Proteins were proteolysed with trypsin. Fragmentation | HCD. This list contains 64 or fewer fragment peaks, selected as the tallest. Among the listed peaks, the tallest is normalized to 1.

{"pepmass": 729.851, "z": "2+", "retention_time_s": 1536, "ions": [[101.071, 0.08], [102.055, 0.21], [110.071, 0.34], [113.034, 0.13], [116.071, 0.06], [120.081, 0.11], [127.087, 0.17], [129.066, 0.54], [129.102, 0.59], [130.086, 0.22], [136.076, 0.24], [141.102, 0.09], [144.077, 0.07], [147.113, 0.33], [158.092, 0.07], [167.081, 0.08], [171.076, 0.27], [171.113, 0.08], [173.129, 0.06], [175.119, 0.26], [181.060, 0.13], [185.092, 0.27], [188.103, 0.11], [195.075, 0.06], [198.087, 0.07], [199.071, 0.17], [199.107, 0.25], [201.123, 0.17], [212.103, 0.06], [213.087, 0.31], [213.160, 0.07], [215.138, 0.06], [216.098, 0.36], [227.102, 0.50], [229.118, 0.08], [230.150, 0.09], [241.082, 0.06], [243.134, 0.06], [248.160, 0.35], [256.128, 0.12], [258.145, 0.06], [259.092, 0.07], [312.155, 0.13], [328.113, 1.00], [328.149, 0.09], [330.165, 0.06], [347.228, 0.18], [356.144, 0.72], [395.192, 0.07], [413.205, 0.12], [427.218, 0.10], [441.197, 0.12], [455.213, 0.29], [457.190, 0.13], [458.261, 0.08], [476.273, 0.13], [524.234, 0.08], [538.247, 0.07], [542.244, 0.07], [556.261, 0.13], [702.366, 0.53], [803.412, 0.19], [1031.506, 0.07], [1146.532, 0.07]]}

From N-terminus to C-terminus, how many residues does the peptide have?
Residue count: 13.

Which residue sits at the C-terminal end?
Lysine, i.e. K.

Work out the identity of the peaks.
y1 = 147.113, y2 = 248.160, y3 = 347.228, y4 = 476.273, y6 = 702.366, y7 = 803.412, b2 = 216.098, y1-H2O = 129.102, y1-NH3 = 130.086, y2-H2O = 230.150, y4-H2O = 458.261, b2-H2O = 198.087, b2-NH3 = 199.071, a2 = 188.103, int DLT-H2O = 312.155, int PDD = 328.113, int TPE = 328.149, int DLT = 330.165, int PEE = 356.144, int DLTP = 427.218, int PDDL = 441.197, int PEEV = 455.213, int TPEE = 457.190, int PDDLT = 542.244, int PEEVT = 556.261, E immonium = 102.055

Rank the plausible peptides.
TNPDDLTPEEVTK
Estimated probability: 99%

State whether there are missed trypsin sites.
No, none.

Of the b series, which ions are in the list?
b2.

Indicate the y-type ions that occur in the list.
y1, y2, y3, y4, y6 and y7.